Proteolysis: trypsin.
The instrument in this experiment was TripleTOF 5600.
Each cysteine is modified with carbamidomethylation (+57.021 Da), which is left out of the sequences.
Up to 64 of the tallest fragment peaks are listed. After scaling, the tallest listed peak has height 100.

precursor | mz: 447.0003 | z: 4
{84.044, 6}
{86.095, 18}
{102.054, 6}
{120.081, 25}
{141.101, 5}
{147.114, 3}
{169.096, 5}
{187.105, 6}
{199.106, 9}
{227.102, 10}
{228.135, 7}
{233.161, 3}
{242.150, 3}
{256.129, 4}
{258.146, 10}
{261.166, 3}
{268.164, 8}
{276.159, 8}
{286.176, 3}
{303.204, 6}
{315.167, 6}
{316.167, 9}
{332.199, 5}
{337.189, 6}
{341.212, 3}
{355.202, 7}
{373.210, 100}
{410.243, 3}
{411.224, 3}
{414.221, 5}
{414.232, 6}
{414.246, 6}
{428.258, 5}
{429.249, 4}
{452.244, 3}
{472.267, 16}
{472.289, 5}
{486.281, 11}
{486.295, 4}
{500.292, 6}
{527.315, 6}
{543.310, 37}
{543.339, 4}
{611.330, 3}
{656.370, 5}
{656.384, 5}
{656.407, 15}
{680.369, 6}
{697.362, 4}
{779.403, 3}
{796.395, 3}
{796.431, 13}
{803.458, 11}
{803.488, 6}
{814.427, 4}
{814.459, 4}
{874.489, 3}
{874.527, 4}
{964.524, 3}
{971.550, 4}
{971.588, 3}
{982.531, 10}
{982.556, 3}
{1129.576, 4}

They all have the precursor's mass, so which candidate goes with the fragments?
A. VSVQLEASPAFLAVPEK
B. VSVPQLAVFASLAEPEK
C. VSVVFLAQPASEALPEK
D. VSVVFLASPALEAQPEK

Choose A, VSVQLEASPAFLAVPEK. Count of matched b and y ions: 18 for A, 5 for B, 6 for C and 9 for D.

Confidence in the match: near certain
Peak annotations: y1 147.114; y2 276.159; y3 373.210; y4 472.267; y5 543.310; y6 656.407; y7 803.458; y8 874.489; y9 971.550; y9++ 486.281; b2 187.105; b3 286.176; b4 414.232; b5 527.315; b6 656.370; b8 814.427; b10 982.531; b11 1129.576; y2-H2O 258.146; y3-H2O 355.202; y8-NH3++ 429.249; b2-H2O 169.096; b3-H2O 268.164; b8-H2O 796.431; b10-H2O 964.524; PE-CO internal 199.106; PE internal 227.102; VQ internal 228.135; QL internal 242.150; ASP internal 256.129; SVQ internal 315.167; imm(E-H2O) 84.044; imm(L/I) 86.095; imm(E) 102.054; imm(F) 120.081